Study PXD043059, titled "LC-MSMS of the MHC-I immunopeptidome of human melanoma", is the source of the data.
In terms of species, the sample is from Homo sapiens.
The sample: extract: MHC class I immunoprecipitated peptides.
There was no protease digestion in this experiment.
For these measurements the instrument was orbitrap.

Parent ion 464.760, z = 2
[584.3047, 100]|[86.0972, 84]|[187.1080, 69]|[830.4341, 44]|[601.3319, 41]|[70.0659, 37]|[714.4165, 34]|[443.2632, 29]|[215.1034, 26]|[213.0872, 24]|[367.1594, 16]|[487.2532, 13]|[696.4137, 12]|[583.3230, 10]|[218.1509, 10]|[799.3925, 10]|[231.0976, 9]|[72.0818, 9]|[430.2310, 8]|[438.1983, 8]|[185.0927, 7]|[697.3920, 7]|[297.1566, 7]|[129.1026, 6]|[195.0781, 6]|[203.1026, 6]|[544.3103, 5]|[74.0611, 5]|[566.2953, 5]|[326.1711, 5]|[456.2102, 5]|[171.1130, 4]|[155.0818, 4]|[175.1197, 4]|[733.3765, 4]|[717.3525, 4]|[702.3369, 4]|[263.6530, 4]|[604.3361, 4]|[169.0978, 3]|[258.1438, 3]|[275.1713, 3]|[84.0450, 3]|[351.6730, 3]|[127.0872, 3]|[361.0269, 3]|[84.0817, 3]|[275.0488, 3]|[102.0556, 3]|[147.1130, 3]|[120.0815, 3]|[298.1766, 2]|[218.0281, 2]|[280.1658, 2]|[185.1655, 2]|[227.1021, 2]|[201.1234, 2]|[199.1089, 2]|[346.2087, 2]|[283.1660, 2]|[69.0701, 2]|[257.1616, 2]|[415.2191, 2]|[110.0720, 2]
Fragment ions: y1 (147.1130); y2 (275.1713); y3 (346.2087); y4 (443.2632); y5 (544.3103); y6 (601.3319); y7 (714.4165); b2 (215.1034); y1-H2O (129.1026); y2-H2O (257.1616); y2-NH3 (258.1438); y5-H2O(2+) (263.6530); y6-H2O (583.3230); y6-NH3 (584.3047); y7-NH3 (697.3920); a2 (187.1080); int(PA) (169.0978); int(IG) (171.1130); int(TP) (199.1089); int(PAQ) (297.1566); Imm-P (70.0659); Imm-V (72.0818); Imm-T (74.0611); Imm-Q-NH3 (84.0450); Imm-K-NH3 (84.0817); Imm-L/I (86.0972)
Proposed peptides:
#1 DVIGTPAQK | 99%
Calculated monoisotopic mass: 927.5025 Da
Explained intensity: 67%
From protein: MAPK/MAK/MRK overlapping kinase (MOK, Q9UQ07)
Taxon: Homo sapiens
Neutral mass: 927.505 Da